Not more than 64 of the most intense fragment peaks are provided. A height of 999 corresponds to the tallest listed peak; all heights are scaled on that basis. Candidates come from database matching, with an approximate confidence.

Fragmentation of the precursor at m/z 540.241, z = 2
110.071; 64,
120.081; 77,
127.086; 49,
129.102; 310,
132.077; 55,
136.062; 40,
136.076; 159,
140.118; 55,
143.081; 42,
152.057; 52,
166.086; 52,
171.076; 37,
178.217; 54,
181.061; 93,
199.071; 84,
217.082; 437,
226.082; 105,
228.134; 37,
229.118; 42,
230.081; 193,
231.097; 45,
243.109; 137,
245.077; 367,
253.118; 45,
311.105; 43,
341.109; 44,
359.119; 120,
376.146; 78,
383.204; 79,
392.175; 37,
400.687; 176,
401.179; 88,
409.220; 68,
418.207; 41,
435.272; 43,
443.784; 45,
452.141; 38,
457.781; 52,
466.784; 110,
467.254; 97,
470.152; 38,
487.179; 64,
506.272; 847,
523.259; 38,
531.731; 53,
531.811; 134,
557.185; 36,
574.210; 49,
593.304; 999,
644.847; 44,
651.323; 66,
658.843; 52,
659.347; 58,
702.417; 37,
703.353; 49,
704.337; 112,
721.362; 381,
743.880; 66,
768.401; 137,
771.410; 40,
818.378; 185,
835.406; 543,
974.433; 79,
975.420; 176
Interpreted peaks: 166.086 (y1 +F), 253.118 (y2 +S), 409.220 (y3 +R), 506.272 (y4 +P), 593.304 (y5 +S), 721.362 (y6 +Q), 835.406 (y7 +N), 418.207 (y7^2), 245.077 (b2 +DE), 359.119 (b3 +N), 487.179 (b4 +Q), 574.210 (b5 +S), 703.353 (y6-H2O), 704.337 (y6-NH3), 818.378 (y7-NH3), 341.109 (b3-H2O), 470.152 (b4-NH3), 557.185 (b5-NH3), 217.082 (a2), 531.731 (prec-NH3^2), 243.109 (int(NQ)), 120.081 (imm F)
Ranked matches:
* DENQSPRSF - 0.99
Chemical formula: C44H66N14O18 | Theoretical neutral mass: 1078.4680 Da | Matched intensity: 59% | Bonds covered: 7 of 8 | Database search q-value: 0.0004 | Source protein: Coagulation factor VIII (F8, P00451) | Position in protein: 1702-1710 | Observed mass: 1078.467 Da | Order not fixed by the main ion series: D1-E2

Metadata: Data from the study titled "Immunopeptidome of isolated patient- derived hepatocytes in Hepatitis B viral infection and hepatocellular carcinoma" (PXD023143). The biological source of the sample is Homo sapiens. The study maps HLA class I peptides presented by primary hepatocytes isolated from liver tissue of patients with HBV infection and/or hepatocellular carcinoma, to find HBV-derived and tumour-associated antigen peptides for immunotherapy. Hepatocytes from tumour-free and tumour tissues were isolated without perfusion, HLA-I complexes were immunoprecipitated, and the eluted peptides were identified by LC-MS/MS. HLA-I immunoprecipitation from isolated hepatocytes; peptides eluted with 0.15% TFA, 10 kDa filtered, C18/HLB desalted; nanoLC (50 cm C18, 2 h gradient) on Orbitrap Fusion Lumos, positive mode, DDA with HCD fragmentation. Sample details: extract: HLA-I bound peptides (immunoprecipitation). The peptides were analyzed without enzymatic digestion. Fragmentation: HCD; instrument: Orbitrap Fusion Lumos.